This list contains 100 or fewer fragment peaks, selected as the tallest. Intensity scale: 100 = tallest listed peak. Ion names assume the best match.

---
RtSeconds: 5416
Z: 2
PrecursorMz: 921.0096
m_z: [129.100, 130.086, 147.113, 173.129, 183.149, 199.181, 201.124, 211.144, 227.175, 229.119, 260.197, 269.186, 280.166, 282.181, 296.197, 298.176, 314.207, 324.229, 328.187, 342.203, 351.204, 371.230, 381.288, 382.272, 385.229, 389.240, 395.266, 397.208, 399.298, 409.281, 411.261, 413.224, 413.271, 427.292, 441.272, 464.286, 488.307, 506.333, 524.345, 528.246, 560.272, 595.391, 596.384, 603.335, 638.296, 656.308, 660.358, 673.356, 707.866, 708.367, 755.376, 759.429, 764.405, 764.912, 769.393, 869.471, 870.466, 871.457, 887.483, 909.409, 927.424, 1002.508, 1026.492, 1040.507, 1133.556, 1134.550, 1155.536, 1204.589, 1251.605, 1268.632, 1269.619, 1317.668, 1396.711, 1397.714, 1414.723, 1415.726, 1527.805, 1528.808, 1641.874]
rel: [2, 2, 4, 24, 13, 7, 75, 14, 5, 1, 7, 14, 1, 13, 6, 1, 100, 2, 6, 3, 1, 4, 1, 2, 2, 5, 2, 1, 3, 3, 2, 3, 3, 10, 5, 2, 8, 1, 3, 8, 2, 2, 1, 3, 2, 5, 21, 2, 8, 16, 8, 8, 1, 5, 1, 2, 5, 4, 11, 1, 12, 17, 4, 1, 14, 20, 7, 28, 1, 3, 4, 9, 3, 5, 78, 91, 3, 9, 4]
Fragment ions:
147.113,y1
260.197,y2
389.240,y3
488.307,y4
603.335,y5
660.358,y6
759.429,y7
887.483,y8
1002.508,y9
1133.556,y10
1204.589,y11
1317.668,y12
1414.723,y13
707.866,y13^2
1527.805,y14
764.405,y14^2
201.124,b2
314.207,b3
427.292,b4
524.345,b5
130.086,y1-NH3
371.230,y3-H2O
869.471,y8-H2O
1396.711,y13-H2O
296.197,b3-H2O
409.281,b4-H2O
506.333,b5-H2O
173.129,a2
399.298,a4
183.149,int LP-CO
199.181,int II-CO
211.144,int LP
227.175,int II
229.119,int VE
282.181,int PLA
324.229,int ILP
342.203,int VEL
395.266,int LPLA
413.224,int PLAM
528.246,int PLAMD
656.308,int PLAMDQ
1397.714,y13-H2O iso1
1415.726,y13 iso1
Best candidate: SIILPLAMDQVGDVELK [very strong]
Modified residues: none | Molecular formula: C82H141N19O26S | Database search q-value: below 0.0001 | Measured neutral mass: 1840.005 Da | Stretches of unproven order: S1-I2

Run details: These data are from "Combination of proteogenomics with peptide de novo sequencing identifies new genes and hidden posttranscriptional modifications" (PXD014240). The sample was sourced from Sordaria macrospora. Sample conditions: strain: R19027 (wild type); genotype: wild type; genome: PRJNA391581; material: mycelium; time: 7 days; medium: BMM liquid medium; method: trypsin digestion, pH 8. Protein cleavage by trypsin.